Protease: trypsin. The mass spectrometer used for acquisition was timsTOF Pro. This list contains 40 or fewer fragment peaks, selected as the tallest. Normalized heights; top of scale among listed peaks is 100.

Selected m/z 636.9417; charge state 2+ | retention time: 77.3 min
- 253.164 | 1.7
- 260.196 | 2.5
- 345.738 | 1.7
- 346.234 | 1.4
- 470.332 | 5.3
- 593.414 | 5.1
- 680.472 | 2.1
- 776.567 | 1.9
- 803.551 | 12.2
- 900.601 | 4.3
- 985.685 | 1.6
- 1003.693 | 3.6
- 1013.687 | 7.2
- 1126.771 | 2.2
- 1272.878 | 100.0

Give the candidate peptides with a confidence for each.
IRPLLPLPLLK
Est. probability: 0.99

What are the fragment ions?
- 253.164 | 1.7 b2-NH3
- 260.196 | 2.5 y2
- 345.738 | 1.7 b6++
- 346.234 | 1.4 unassigned
- 470.332 | 5.3 y4
- 593.414 | 5.1 b5
- 680.472 | 2.1 y6
- 776.567 | 1.9 unassigned
- 803.551 | 12.2 b7
- 900.601 | 4.3 b8
- 985.685 | 1.6 unassigned
- 1003.693 | 3.6 y9
- 1013.687 | 7.2 b9
- 1126.771 | 2.2 b10
- 1272.878 | 100.0 prec